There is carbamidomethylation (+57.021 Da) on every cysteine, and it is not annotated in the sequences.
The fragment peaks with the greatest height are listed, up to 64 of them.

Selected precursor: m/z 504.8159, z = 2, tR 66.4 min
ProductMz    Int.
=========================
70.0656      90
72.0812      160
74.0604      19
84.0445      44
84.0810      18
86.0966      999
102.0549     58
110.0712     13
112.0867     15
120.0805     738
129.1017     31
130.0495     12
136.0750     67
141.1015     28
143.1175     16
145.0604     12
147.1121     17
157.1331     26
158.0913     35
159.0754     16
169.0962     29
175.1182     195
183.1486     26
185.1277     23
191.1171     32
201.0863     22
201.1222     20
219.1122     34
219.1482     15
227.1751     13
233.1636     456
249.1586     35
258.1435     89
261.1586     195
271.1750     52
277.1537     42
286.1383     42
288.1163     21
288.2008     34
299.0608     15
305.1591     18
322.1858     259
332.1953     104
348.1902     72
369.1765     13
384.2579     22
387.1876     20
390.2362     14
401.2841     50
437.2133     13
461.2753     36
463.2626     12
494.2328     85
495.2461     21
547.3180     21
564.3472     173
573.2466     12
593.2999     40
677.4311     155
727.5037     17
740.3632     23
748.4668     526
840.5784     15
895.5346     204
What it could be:
1) IFALYILR | 0.99
Formula: C51H81N11O10
Calculated mass: 1007.6168 Da
Cleavages seen: 7 of 7
Protein match: ABC transporter domain-containing protein (PHATRDRAFT_31433, B7FRB6)
Protein positions: 627-634
Precursor neutral mass: 1007.617 Da
Order not shown by the fragments: none
Fragment ions:
  175.1182 y1
  288.2008 y2
  401.2841 y3
  564.3472 y4
  677.4311 y5
  748.4668 y6
  895.5346 y7
  261.1586 b2
  332.1953 b3
  158.0913 y1-NH3
  271.1750 y2-NH3
  384.2579 y3-NH3
  547.3180 y4-NH3
  233.1636 a2
  157.1331 internal-AL-CO
  185.1277 internal-AL
  191.1171 internal-FA-CO
  219.1122 internal-FA
  227.1751 internal-IL
  249.1586 internal-LY-CO
  277.1537 internal-LY
  348.1902 internal-ALY
  390.2362 internal-LYI
  461.2753 internal-ALYI
  86.0966 imm. L/I
  112.0867 imm. R-NH3
  120.0805 imm. F
  136.0750 imm. Y

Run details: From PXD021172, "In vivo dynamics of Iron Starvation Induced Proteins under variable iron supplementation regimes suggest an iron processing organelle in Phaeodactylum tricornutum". Sampled organism(s): Phaeodactylum tricornutum. Sample details: material: cells. The proteins had been digested by trypsin. Acquisition instrument: Q Exactive Plus.